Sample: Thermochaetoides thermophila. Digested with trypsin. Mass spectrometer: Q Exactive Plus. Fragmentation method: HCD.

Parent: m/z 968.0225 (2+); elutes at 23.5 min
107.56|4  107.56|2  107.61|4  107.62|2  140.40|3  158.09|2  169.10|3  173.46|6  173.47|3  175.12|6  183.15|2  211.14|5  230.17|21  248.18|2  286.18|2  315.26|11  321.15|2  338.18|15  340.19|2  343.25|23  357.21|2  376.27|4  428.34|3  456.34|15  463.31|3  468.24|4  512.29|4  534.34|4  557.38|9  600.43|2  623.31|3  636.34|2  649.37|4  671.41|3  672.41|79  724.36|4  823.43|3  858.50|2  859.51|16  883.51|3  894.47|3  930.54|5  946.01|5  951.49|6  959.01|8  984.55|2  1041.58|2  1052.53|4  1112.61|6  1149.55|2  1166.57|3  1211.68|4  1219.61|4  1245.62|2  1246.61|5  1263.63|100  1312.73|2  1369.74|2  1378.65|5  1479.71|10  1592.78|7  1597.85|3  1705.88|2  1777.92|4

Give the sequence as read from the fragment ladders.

The 2+ precursor ion, m/z 968.0225, has neutral mass 1934.030 Da.

Reading the y ions from the C-terminus, with water plus a proton (19.018) as the start:
y1 175.12: +156.10 = R
y2 338.18: +163.06 = Y
y? 623.31: +285.13 = a gap (could be E + R, or V + W, in either order)
y? 724.36: +101.05 = T
y? 823.43: +99.07 = V
y? 894.47: +71.04 = A
y? 951.49: +57.02 = G
y? 1052.53: +101.04 = T
y? 1166.57: +114.04 = N
y? 1263.63: +97.06 = P
y? 1378.65: +115.02 = D
y? 1479.71: +101.06 = T
y? 1592.78: +113.07 = L/I
Step from the last y ion to MH+: 342.26 = L/I with the terminal +229.16

b ladder as read from the N-terminus, with a proton (1.007) as the base:
b1 343.25: +342.24 = L/I with the terminal +229.16
b2 456.34: +113.09 = L/I
b3 557.38: +101.04 = T
b4 672.41: +115.03 = D
b6 883.51: +211.10 = a gap (could be N + P, in either order)
b7 984.55: +101.04 = T
b8 1041.58: +57.03 = G
b9 1112.61: +71.03 = A
b10 1211.68: +99.07 = V
b11 1312.73: +101.05 = T
b12 1369.74: +57.01 = G
b14 1597.85: +228.11 = a gap (could be D + L/I, or E + V, or M + P, in either order)
Last b -> MH+ - H2O (whole peptide): 319.18 = a gap (could be R + Y, in either order)

These steps get as far as [+229.1629]-LLTDPNTGAVTG<228.11>YR, leaving the gaps open. Leu and Ile weigh the same, so both are written L.

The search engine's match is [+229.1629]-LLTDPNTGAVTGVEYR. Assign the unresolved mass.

The gap of 228.11 is VE, calculated 228.111.
Calculated mass 1934.031 Da; observed 1934.030 Da.

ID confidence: very high
What each peak is: 1263.63: y12+ | 672.41: b4+ | 343.25: b1+ | 230.17: tag ion | 456.34: b2+ | 338.18: y2+ | 315.26: a1+ | 1479.71: y14+ | 557.38: b3+ | 959.01: precursor-H2O++ | 1592.78: y15+ | 1112.61: b9+ | 175.12: y1+ | 951.49: y9+ | 1378.65: y13+ | 1246.61: y12-NH3+ | 1211.68: b10+ | 724.36: y6+ | 1052.53: y10+ | 883.51: b6+ | 1166.57: y11+ | 1597.85: b14+ | 428.34: a2+ | 623.31: y5+ | 894.47: y8+ | 823.43: y7+ | 321.15: y2-NH3+ | 1149.55: y11-NH3+ | 1041.58: b8+ | 1312.73: b11+ | 1245.62: y12-H2O+ | 357.21: VTGV internal | 1369.74: b12+ | 158.09: y1-NH3+ | 984.55: b7+